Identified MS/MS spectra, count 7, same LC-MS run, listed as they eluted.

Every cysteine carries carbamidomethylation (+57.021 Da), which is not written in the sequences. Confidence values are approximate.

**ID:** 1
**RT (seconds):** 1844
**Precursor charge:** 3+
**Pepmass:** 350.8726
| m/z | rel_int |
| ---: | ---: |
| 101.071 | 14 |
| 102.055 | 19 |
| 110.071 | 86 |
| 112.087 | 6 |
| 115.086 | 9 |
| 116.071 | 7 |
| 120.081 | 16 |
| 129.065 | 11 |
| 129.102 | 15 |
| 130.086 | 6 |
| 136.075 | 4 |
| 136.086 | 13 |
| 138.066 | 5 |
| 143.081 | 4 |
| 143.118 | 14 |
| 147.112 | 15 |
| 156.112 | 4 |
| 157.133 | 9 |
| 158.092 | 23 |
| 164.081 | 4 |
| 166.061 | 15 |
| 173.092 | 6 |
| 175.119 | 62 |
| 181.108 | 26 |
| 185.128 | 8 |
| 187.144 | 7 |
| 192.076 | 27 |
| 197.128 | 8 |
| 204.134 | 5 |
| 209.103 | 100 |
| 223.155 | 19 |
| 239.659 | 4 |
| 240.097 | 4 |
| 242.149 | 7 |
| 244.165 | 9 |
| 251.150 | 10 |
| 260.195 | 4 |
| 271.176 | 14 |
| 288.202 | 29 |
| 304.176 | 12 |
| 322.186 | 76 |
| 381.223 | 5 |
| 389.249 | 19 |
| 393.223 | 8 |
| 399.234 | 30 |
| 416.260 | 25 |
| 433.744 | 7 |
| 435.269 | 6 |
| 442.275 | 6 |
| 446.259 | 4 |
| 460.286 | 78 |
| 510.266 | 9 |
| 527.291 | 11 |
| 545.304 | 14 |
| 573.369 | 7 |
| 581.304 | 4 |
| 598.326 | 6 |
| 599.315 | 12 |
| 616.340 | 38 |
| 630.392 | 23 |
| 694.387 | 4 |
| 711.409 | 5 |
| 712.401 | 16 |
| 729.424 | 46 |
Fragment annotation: y1 (175.119) | y2 (288.202) | y3 (416.260) | y4 (545.304) | y5 (616.340) | y6 (729.424) | y7++ (433.744) | b2 (185.128) | b3 (322.186) | b4 (435.269) | y1-NH3 (158.092) | y2-NH3 (271.176) | y3-NH3 (399.234) | y4-H2O (527.291) | y5-H2O (598.326) | y5-NH3 (599.315) | y6-H2O (711.409) | y6-NH3 (712.401) | b3-H2O (304.176) | a2 (157.133) | int AH-CO (181.108) | int AH (209.103) | int HI-CO (223.155) | int HI (251.150) | int AHIA (393.223) | immonium Q (101.071) | immonium E (102.055) | immonium H (110.071) | immonium R-NH3 (112.087)
Likeliest peptide: LAHIAEQIR 0.99
Elemental formula: C46H79N15O13
Monoisotopic mass: 1049.5982 Da
Precursor mass error: -2.1 ppm
Likely interfering peptide: AGIATIR, 2+, precursor 351.22. Ions: b2 (129.065) | b3 (242.149) | y3 (389.249) | y4 (460.286) | y5 (573.369) | y6 (630.392)

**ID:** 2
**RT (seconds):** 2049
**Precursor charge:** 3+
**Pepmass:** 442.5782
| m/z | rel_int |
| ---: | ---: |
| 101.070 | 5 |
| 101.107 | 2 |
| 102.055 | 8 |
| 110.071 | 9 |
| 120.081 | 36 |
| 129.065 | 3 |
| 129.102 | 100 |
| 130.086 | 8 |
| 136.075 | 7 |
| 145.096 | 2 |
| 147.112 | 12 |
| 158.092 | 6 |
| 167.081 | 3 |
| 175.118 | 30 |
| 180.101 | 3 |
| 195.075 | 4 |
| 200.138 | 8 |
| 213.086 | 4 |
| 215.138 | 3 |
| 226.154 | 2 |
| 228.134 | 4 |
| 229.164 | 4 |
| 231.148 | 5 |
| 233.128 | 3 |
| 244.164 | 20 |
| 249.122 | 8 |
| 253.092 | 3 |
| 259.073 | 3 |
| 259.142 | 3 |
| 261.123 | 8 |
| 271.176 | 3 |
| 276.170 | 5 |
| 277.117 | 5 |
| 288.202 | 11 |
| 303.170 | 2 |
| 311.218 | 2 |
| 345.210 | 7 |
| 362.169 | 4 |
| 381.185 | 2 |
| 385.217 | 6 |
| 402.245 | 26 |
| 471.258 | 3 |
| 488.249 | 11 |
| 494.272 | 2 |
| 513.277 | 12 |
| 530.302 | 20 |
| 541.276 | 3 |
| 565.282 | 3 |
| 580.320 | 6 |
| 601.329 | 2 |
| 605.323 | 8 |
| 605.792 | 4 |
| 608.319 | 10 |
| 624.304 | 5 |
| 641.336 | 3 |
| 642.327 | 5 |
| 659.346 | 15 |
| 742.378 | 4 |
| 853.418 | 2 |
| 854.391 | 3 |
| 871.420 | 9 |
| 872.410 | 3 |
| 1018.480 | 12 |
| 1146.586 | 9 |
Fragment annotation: y1 (147.112) | y2 (244.164) | y3 (345.210) | y5 (605.323) | y5++ (303.170) | b2 (228.134) | b4 (471.258) | b5 (608.319) | y1-H2O (129.102) | y1-NH3 (130.086) | y2-H2O (226.154) | a2 (200.138) | a5 (580.320) | immonium K (101.107) | immonium H (110.071) | immonium Y (136.075)
Likeliest peptide: NLKDHIPYTPK 0.99
Elemental formula: C61H96N16O17
Monoisotopic mass: 1324.7139 Da
Precursor mass error: -0.9 ppm

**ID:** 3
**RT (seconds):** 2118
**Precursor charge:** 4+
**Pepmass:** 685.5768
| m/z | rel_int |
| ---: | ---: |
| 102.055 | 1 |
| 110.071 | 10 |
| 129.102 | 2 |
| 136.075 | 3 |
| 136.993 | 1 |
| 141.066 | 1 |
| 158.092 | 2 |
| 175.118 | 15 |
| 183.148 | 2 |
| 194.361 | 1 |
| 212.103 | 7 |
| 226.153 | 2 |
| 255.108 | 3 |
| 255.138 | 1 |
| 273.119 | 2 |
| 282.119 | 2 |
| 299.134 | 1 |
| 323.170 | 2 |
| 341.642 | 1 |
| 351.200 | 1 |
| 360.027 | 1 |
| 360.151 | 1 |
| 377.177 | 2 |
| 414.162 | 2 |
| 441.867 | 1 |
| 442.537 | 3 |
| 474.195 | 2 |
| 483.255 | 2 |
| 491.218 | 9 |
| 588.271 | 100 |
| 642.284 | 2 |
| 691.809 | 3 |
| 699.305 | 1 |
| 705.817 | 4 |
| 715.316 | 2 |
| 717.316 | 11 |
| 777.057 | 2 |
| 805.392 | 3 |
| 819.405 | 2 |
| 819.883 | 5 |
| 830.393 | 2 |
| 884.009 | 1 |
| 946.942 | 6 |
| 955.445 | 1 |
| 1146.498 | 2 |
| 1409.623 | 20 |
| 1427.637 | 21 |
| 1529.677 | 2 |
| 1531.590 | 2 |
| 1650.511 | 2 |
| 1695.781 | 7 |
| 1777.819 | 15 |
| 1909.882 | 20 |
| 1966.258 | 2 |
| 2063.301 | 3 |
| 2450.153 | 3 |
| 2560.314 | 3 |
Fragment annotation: y1 (175.118) | y3 (377.177) | y4 (491.218) | y5 (588.271) | y6 (717.316) | y7 (830.393) | b2 (226.153) | b12 (1427.637) | b17 (1909.882) | b17++ (955.445) | b22 (2450.153) | y1-NH3 (158.092) | y2-NH3 (273.119) | y3-NH3 (360.151) | y4-NH3 (474.195) | y6-H2O (699.305) | b3-NH3 (323.170) | b12-H2O (1409.623) | b12-NH3++ (705.817) | b16-H2O (1777.819) | b17-NH3++ (946.942) | int PN (212.103) | int HGS (282.119) | int PNS (299.134) | int PNSD (414.162) | int PLGTN (483.255) | immonium E (102.055) | immonium H (110.071) | immonium Y (136.075)
Likeliest peptide: KPNYQNYTHHGSPLGTNLEPNSDR 0.90
Elemental formula: C117H175N37O40
Monoisotopic mass: 2738.2797 Da
Precursor mass error: -0.6 ppm

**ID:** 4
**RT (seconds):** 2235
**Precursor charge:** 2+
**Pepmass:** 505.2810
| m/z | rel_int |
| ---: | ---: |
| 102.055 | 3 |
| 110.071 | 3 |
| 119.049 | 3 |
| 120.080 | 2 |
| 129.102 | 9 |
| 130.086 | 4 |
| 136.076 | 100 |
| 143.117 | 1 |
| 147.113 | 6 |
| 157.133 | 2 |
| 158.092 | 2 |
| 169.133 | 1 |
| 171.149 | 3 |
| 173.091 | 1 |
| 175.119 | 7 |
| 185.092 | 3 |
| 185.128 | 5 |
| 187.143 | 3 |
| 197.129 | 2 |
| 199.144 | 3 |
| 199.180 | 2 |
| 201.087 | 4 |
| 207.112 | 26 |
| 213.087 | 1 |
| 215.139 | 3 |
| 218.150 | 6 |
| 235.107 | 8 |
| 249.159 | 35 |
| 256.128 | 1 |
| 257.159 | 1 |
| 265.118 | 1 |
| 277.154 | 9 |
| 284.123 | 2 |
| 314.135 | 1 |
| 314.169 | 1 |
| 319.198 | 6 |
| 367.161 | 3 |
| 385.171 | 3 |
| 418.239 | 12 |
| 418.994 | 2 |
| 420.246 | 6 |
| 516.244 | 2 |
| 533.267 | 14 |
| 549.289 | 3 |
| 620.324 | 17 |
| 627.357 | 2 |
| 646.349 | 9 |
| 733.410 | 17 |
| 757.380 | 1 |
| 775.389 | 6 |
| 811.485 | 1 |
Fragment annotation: y1 (147.113) | y2 (218.150) | y3 (319.198) | y4 (420.246) | y5 (549.289) | y6 (620.324) | y7 (733.410) | b2 (277.154) | y1-H2O (129.102) | y1-NH3 (130.086) | a2 (249.159) | int IA-CO (157.133) | int TA (173.091) | int IA (185.128) | int AE (201.087) | int IAE (314.169) | immonium E (102.055) | immonium Y (136.076)
Likeliest peptide: YLIAETTAK 0.99
Elemental formula: C46H76N10O15
Monoisotopic mass: 1008.5492 Da
Precursor mass error: -1.7 ppm

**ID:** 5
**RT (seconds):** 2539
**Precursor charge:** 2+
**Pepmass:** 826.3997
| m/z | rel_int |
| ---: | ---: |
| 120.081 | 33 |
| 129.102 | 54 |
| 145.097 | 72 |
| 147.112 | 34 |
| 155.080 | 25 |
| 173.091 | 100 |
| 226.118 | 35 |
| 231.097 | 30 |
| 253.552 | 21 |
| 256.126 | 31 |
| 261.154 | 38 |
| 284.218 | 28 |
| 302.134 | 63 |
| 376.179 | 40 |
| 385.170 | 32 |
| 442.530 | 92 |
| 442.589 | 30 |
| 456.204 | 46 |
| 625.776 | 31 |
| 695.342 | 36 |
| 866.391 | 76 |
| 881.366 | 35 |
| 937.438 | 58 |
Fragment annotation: y1 (147.112) | y2 (261.154) | y3 (376.179) | y6 (695.342) | y8 (866.391) | y9 (937.438) | b2 (173.091) | y1-H2O (129.102) | b2-H2O (155.080) | b3-H2O (256.126) | b4-H2O (385.170) | b5-H2O (456.204) | a2 (145.097) | int TE (231.097) | int ATE (302.134) | immonium F (120.081)
Likeliest peptide: TATEALQAGNTAFDNK 0.90
Elemental formula: C69H110N20O27
Monoisotopic mass: 1650.7849 Da
Precursor mass error: -0.0 ppm

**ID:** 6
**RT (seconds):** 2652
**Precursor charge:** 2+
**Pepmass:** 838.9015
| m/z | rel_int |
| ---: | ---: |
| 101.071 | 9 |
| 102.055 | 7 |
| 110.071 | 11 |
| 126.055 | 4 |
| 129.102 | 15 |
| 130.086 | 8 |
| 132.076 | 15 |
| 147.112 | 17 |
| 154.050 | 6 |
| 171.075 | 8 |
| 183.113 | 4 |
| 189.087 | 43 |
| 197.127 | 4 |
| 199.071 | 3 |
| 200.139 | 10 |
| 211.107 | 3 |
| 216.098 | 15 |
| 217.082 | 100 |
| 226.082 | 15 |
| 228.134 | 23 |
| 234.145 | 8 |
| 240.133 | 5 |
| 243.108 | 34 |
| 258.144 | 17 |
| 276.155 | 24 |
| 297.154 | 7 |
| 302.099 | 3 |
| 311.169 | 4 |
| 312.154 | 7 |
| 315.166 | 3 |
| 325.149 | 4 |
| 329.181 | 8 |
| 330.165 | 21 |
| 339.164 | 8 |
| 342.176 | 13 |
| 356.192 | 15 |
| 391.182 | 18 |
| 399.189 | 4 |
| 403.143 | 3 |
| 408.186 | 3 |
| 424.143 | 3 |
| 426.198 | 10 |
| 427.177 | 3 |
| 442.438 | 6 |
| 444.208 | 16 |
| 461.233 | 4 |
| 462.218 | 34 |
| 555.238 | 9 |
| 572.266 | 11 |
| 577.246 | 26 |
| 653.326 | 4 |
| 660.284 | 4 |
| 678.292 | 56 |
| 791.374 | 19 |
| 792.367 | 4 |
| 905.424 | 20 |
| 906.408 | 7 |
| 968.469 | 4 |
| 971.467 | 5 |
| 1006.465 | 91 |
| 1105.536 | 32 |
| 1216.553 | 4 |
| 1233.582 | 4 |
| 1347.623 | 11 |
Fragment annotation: y1 (147.112) | y2 (276.155) | y3 (391.182) | y4 (462.218) | y5 (577.246) | y6 (678.292) | y7 (791.374) | y8 (905.424) | y9 (1006.465) | y10 (1105.536) | y11 (1233.582) | y12 (1347.623) | b2 (217.082) | b3 (330.165) | b4 (444.208) | b5 (572.266) | y1-H2O (129.102) | y1-NH3 (130.086) | y2-H2O (258.144) | y6-H2O (660.284) | b2-H2O (199.071) | b3-H2O (312.154) | b4-H2O (426.198) | b4-NH3 (427.177) | b5-NH3 (555.238) | b6-H2O (653.326) | a2 (189.087) | int IN-CO (200.139) | int TN (216.098) | int IN (228.134) | int NQ (243.108) | int VTN-H2O (297.154) | int DAD (302.099) | int QVT-H2O (311.169) | int VTN (315.166) | int QVT (329.181) | int NQV (342.176) | int INQ (356.192) | int TDAD (403.143) | immonium Q (101.071) | immonium E (102.055)
Likeliest peptide: SEINQVTNITDADEK 0.99
Elemental formula: C68H113N19O30
Monoisotopic mass: 1675.7901 Da
Precursor mass error: -1.0 ppm

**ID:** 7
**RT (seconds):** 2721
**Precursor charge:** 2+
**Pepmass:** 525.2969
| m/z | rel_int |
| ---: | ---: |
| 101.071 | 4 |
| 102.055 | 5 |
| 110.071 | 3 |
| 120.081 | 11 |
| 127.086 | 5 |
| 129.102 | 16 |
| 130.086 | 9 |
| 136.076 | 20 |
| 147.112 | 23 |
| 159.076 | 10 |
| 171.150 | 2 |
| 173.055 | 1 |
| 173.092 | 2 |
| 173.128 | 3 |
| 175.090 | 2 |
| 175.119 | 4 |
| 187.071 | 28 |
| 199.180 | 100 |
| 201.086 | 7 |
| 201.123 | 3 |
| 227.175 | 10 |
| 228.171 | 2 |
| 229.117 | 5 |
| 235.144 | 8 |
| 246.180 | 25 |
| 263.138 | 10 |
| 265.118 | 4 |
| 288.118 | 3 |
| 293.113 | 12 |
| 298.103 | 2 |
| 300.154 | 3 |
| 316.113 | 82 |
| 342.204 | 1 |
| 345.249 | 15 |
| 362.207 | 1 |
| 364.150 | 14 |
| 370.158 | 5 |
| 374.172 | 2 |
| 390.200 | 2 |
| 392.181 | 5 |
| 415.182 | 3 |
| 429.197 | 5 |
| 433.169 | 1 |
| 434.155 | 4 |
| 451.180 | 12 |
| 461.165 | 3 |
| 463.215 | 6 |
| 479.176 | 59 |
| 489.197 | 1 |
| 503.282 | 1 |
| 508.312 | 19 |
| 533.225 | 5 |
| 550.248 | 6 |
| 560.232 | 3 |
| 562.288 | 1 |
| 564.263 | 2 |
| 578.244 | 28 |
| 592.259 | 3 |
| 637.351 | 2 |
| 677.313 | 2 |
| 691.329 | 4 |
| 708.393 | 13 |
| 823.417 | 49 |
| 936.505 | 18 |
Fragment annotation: y1 (147.112) | y2 (246.180) | y3 (345.249) | y4 (508.312) | y5 (637.351) | y6 (708.393) | y7 (823.417) | y8 (936.505) | b2 (227.175) | b3 (342.204) | y1-H2O (129.102) | y1-NH3 (130.086) | y2-H2O (228.171) | a2 (199.180) | int DA-CO (159.076) | int AE-CO (173.092) | int DA (187.071) | int AE (201.086) | int ID-CO (201.123) | int ID (229.117) | int YV-CO (235.144) | int YV (263.138) | int EY-CO (265.118) | int EY (293.113) | int DAE-H2O (298.103) | int IDA (300.154) | int DAE (316.113) | int YVV (362.207) | int AEY (364.150) | int EYV-H2O (374.172) | int EYV (392.181) | int IDAE (429.197) | int AEYV (463.215) | int DAEY (479.176) | immonium E (102.055) | immonium Y (136.076)
Likeliest peptide: IIDAEYVVK 0.99
Elemental formula: C49H80N10O15
Monoisotopic mass: 1048.5805 Da
Precursor mass error: -1.2 ppm

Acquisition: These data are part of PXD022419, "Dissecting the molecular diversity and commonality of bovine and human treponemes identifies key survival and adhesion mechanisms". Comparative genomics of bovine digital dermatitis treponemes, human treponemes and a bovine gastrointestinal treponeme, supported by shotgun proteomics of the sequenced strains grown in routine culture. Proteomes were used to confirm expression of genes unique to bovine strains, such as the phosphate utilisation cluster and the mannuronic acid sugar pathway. The sample: material: cell pellet. Cleavage enzyme: trypsin. MS used: Q Exactive.